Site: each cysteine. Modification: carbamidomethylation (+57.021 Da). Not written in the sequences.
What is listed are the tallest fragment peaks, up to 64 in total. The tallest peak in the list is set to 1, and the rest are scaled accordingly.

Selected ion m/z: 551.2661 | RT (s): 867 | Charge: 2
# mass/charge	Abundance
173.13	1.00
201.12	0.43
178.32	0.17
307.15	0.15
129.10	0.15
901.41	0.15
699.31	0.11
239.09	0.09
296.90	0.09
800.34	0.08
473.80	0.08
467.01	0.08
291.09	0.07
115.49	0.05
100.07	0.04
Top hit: SLTTTYQCK
Posterior probability: 90%
Mods: only the fixed ones
Elemental formula: C46H76N12O17S
Error: +0.4 ppm
Species: Xenopus laevis
Precursor neutral mass: 1100.518 Da
Residues whose order the peaks leave open: S1-L2, T5-Q7, C8-K9
Interpreted peaks:
- a2, 173.13
- b2, 201.12
- y2, 307.15
- y1-H2O, 129.10
- y7, 901.41
- y5, 699.31

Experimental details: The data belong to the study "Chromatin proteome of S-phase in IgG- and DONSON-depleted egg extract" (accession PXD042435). The sample was obtained from Xenopus laevis. The proteins underwent trypsin digestion. Spectra were acquired on Orbitrap Fusion Lumos.